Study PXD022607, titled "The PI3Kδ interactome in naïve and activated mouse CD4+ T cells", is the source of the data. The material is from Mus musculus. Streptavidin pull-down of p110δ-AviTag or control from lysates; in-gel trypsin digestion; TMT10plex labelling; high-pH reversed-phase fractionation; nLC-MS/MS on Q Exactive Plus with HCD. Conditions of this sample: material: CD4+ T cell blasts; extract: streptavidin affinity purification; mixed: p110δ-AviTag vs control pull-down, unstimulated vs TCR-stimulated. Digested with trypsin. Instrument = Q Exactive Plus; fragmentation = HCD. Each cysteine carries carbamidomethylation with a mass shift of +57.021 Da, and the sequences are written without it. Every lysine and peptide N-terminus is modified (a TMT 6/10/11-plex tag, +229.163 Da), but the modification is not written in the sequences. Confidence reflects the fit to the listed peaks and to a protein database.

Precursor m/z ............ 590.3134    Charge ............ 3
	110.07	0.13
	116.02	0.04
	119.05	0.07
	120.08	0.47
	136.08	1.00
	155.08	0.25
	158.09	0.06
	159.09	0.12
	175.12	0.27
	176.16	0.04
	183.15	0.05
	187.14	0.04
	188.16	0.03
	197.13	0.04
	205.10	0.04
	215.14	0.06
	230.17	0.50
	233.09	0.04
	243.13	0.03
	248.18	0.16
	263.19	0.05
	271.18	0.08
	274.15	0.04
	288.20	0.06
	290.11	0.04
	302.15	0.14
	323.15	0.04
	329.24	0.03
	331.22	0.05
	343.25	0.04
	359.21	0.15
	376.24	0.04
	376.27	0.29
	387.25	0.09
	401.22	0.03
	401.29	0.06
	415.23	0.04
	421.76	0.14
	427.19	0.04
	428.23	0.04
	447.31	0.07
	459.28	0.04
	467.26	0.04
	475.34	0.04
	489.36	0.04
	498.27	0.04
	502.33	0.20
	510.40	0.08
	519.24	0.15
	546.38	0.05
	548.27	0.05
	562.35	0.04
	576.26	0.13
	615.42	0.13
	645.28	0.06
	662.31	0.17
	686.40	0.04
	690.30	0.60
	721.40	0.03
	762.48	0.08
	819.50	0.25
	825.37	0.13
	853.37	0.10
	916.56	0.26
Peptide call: ECGNYPGFLTILR, probability 99%
Molecular formula: C77[13C]4H126N19[15N]O22S
Cleavages seen: 12 of 12
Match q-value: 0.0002
Measured neutral mass: 1767.918 Da
Annotation:
	110.07	0.13 <n/a>
	116.02	0.04 <n/a>
	119.05	0.07 <n/a>
	120.08	0.47 <immonium F>
	136.08	1.00 <immonium Y>
	155.08	0.25 <internal PG>
	158.09	0.06 <y1-NH3>
	159.09	0.12 <n/a>
	175.12	0.27 <y1>
	176.16	0.04 <n/a>
	183.15	0.05 <n/a>
	187.14	0.04 <internal LT-CO>
	188.16	0.03 <n/a>
	197.13	0.04 <internal LT-H2O>
	205.10	0.04 <internal GF>
	215.14	0.06 <internal LT>
	230.17	0.50 <cleaved tag>
	233.09	0.04 <n/a>
	243.13	0.03 <n/a>
	248.18	0.16 <n/a>
	263.19	0.05 <n/a>
	271.18	0.08 <y2-NH3>
	274.15	0.04 <n/a>
	288.20	0.06 <y2>
	290.11	0.04 <n/a>
	302.15	0.14 <internal PGF>
	323.15	0.04 <n/a>
	329.24	0.03 <n/a>
	331.22	0.05 <a1>
	343.25	0.04 <n/a>
	359.21	0.15 <b1>
	376.24	0.04 <n/a>
	376.27	0.29 <n/a>
	387.25	0.09 <n/a>
	401.22	0.03 <n/a>
	401.29	0.06 <y3>
	415.23	0.04 <internal PGFL>
	421.76	0.14 <n/a>
	427.19	0.04 <n/a>
	428.23	0.04 <n/a>
	447.31	0.07 <n/a>
	459.28	0.04 <n/a>
	467.26	0.04 <n/a>
	475.34	0.04 <n/a>
	489.36	0.04 <n/a>
	498.27	0.04 <n/a>
	502.33	0.20 <y4>
	510.40	0.08 <n/a>
	519.24	0.15 <b2>
	546.38	0.05 <n/a>
	548.27	0.05 <a3>
	562.35	0.04 <n/a>
	576.26	0.13 <b3>
	615.42	0.13 <y5>
	645.28	0.06 <n/a>
	662.31	0.17 <a4>
	686.40	0.04 <n/a>
	690.30	0.60 <b4>
	721.40	0.03 <n/a>
	762.48	0.08 <y6>
	819.50	0.25 <y7>
	825.37	0.13 <a5>
	853.37	0.10 <b5>
	916.56	0.26 <y8>